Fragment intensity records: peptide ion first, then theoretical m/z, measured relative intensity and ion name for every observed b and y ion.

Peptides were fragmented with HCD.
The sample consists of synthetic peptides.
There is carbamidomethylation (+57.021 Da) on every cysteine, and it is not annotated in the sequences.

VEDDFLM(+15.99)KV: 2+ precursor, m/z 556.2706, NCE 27
#1 1012.466:458 <y8>
#2 994.455:87 <b8>
#3 883.423:999 <y7>
#4 866.360:48 <b7>
#5 768.396:139 <y6>
#6 719.325:38 <b6>
#7 653.369:137 <y5>
#8 606.241:25 <b5>
#9 506.736:32 <y8 2+>
#10 506.301:97 <y4>
#11 497.731:46 <b8 2+>
#12 459.172:41 <b4>
#13 393.217:161 <y3>
#14 344.145:83 <b3>
#15 246.181:149 <y2>
#16 229.118:571 <b2>
#17 118.086:16 <y1>

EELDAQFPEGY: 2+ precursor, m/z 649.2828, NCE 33
#1 833.368:107 <b7>
#2 686.299:157 <b6>
#3 612.266:262 <y5>
#4 558.241:46 <b5>
#5 465.198:787 <y4>
#6 372.177:79 <b3>
#7 368.145:82 <y3>
#8 259.092:187 <b2>
#9 239.103:431 <y2>
#10 182.081:999 <y1>

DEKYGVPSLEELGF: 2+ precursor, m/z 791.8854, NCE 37
#1 1247.579:139 <b11>
#2 1118.536:124 <b10>
#3 990.514:53 <y9>
#4 989.494:171 <b9>
#5 891.446:130 <y8>
#6 876.410:203 <b8>
#7 789.378:46 <b7>
#8 692.325:999 <b6>
#9 594.277:57 <y5>
#10 593.257:269 <b5>
#11 536.235:258 <b4>
#12 495.251:20 <b9 2+>
#13 465.234:22 <y4>
#14 438.709:37 <b8 2+>
#15 395.193:27 <b7 2+>
#16 373.172:200 <b3>
#17 336.192:140 <y3>
#18 245.077:134 <b2>
#19 223.108:909 <y2>
#20 166.086:992 <y1>

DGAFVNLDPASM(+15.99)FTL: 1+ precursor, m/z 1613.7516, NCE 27
#1 1482.657:21 <b14>
#2 1441.703:4 <y13>
#3 1381.609:34 <b13>
#4 1370.666:12 <y12>
#5 1234.541:45 <b12>
#6 1223.598:21 <y11>
#7 1124.529:68 <y10>
#8 1087.505:43 <b11>
#9 1010.486:36 <y9>
#10 1000.473:77 <b10>
#11 929.436:12 <b9>
#12 897.402:168 <y8>
#13 832.384:98 <b8>
#14 782.375:999 <y7>
#15 717.357:92 <b7>
#16 685.323:6 <y6>
#17 614.285:40 <y5>
#18 604.273:29 <b6>
#19 527.253:25 <y4>
#20 490.230:58 <b5>
#21 391.161:58 <b4>
#22 380.218:8 <y3>
#23 244.093:24 <b3>
#24 173.056:2 <b2>

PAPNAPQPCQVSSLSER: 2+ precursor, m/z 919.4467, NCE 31
#1 1669.796:55 <y15>
#2 1572.744:52 <y14>
#3 1458.701:114 <y13>
#4 1387.663:999 <y12>
#5 1290.611:80 <y11>
#6 1162.552:882 <y10>
#7 1065.499:44 <y9>
#8 905.469:50 <y8>
#9 870.920:132 <y16 2+>
#10 835.402:789 <y15 2+>
#11 777.410:85 <y7>
#12 729.854:173 <y13 2+>
#13 694.335:358 <y12 2+>
#14 678.342:227 <y6>
#15 676.341:116 <b7>
#16 645.809:24 <y11 2+>
#17 591.310:56 <y5>
#18 581.780:134 <y10 2+>
#19 548.283:36 <b6>
#20 504.278:41 <y4>
#21 451.230:421 <b5>
#22 391.194:121 <y3>
#23 380.193:162 <b4>
#24 304.162:25 <y2>
#25 266.150:21 <b3>
#26 175.119:112 <y1>
#27 169.097:168 <b2>

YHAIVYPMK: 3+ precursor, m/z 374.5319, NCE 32
#1 584.319:95 <b5>
#2 538.269:61 <y4>
#3 485.251:210 <b4>
#4 375.206:999 <y3>
#5 372.167:475 <b3>
#6 301.130:285 <b2>
#7 278.153:401 <y2>
#8 269.638:7 <y4 2+>
#9 188.107:79 <y3 2+>
#10 147.113:355 <y1>

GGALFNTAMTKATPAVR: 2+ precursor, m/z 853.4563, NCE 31
#1 1407.741:392 <y13>
#2 1264.635:139 <b13>
#3 1260.673:887 <y12>
#4 1163.588:114 <b12>
#5 1146.630:626 <y11>
#6 1045.582:999 <y10>
#7 974.545:943 <y9>
#8 863.408:32 <b9>
#9 843.505:770 <y8>
#10 796.435:88 <y15 2+>
#11 760.916:300 <y14 2+>
#12 742.457:410 <y7>
#13 732.367:90 <b8>
#14 704.374:643 <y13 2+>
#15 661.330:85 <b7>
#16 630.840:346 <y12 2+>
#17 614.362:649 <y6>
#18 573.819:82 <y11 2+>
#19 560.283:39 <b6>
#20 543.325:373 <y5>
#21 523.295:28 <y10 2+>
#22 446.240:260 <b5>
#23 442.277:694 <y4>
#24 345.224:22 <y3>
#25 299.171:484 <b4>
#26 274.187:32 <y2>
#27 186.087:448 <b3>
#28 175.119:297 <y1>